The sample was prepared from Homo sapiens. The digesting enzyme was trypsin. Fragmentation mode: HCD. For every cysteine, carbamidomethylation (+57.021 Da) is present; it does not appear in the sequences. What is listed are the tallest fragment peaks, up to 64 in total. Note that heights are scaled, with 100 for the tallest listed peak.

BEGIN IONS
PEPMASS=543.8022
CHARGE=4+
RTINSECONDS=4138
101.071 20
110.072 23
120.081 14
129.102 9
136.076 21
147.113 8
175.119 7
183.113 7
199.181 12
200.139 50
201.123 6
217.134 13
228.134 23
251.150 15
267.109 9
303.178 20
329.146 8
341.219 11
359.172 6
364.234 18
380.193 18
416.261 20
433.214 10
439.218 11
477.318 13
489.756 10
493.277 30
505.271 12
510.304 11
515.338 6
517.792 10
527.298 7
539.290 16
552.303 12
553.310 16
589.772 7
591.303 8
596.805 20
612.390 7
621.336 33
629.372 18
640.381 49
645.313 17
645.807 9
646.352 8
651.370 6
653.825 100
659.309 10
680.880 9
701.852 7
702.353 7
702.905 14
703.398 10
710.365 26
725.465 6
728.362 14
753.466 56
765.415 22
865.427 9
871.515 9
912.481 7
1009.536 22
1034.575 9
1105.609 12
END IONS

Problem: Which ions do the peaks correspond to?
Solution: {"y1": 147.113, "y4": 591.303, "y5": 728.362, "y6": 865.427, "y6 2+": 433.214, "y7 2+": 489.756, "y8 2+": 539.290, "y9 2+": 596.805, "y10 2+": 653.825, "y11 2+": 710.365, "b2": 251.150, "b3": 364.234, "b4": 477.318, "b5": 640.381, "b6": 753.466, "y1-H2O": 129.102, "y10-NH3 2+": 645.313, "y11-NH3 2+": 701.852, "a5": 612.390, "int(IN-CO)": 200.139, "int(IN)": 228.134, "int(NDV)": 329.146, "int(LIN)": 341.219, "int(HLIY)": 527.298, "immonium Q": 101.071, "immonium H": 110.072, "immonium Y": 136.076, "y11-NH3 2+ M+1": 702.353}

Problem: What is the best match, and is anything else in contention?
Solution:
- LHLIYLINDVLHHCQRK | almost certain, 99%